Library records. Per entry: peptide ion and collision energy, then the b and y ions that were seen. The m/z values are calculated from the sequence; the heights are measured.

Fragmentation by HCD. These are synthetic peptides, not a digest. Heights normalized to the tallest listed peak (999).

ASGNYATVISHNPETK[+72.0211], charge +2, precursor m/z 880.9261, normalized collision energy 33
110.071 52 imm. H
159.076 164 b2+
330.141 299 b4+
449.224 77 y3+
493.204 336 b5+
546.277 999 y4+
564.241 152 b6+
599.309 76 y10++
634.828 73 y11++
660.320 570 y5+
665.289 73 b7+
716.359 88 y12++
764.357 62 b8+
773.381 77 y13++
797.379 331 y6+
801.892 56 y14++
884.411 809 y7+
997.495 864 y8+
1096.563 428 y9+
1197.611 911 y10+
1215.575 190 b12+
1268.648 760 y11+
1431.711 159 y12+

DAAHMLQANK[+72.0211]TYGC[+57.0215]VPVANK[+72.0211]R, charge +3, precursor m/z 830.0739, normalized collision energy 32
175.119 99 y1+
187.071 14 b2+
258.108 13 b3+
330.195 3 y5++
375.235 18 y2+
378.722 133 y6++
395.167 50 b4+
419.697 5 b8++
428.256 17 y7++
476.719 4 b9++
489.278 47 y3+
526.208 74 b5+
560.315 142 y4+
576.777 152 b10++
627.301 70 b11++
639.292 93 b6+
659.383 76 y5+
708.832 11 b12++
737.343 41 b13++
756.436 999 y6+
767.350 105 b7+
817.359 8 b14++
838.388 134 b8+
855.505 119 y7+
866.893 134 b15++
952.431 91 b9+
1072.557 79 y9+
1151.575 6 y19++
1152.547 63 b10+
1235.620 6 y10+
1253.594 43 b11+
1416.658 16 b12+
1473.679 2 b13+

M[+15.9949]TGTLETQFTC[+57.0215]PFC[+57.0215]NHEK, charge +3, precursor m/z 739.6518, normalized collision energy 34
147.113 999 y1+
207.111 308 y3++
249.090 454 b2+
276.155 255 y2+
527.257 247 y4+
649.286 259 b6+
971.400 476 b16++

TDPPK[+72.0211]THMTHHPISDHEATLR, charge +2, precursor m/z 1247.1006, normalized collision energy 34
175.119 174 y1+
389.251 42 y3+
460.288 182 y4+
726.389 947 y6+
928.448 97 y8+
941.952 47 y16++
1042.010 51 y17++
1081.498 65 b9+
1090.537 113 y18++
1138.585 999 y10+
1139.063 666 y19++
1275.644 398 y11+
1412.703 173 y12+
1513.751 221 y13+
1644.791 82 y14+

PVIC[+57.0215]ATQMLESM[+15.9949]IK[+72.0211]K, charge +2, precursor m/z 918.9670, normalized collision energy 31
147.113 258 y1+
197.128 999 b2+
310.213 168 b3+
347.229 255 y2+
460.313 41 y3+
470.243 76 b4+
607.348 47 y4+
684.349 41 y11++
694.380 202 y5+
820.906 47 y13++
845.914 110 b14++
936.507 212 y7+
1067.547 171 y8+
1143.554 38 b10+
1296.654 99 y10+
1367.691 205 y11+
1377.621 11 b12+

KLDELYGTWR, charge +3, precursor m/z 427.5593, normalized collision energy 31
175.119 390 y1+
181.103 142 y2++
231.627 12 y3++
242.186 44 b2+
357.213 199 b3+
361.198 136 y2+
462.246 163 y3+
486.256 238 b4+
519.267 999 y4+
553.779 14 b9++
599.340 605 b5+
682.331 300 y5+
762.403 46 b6+
819.425 17 b7+
1039.484 26 y8+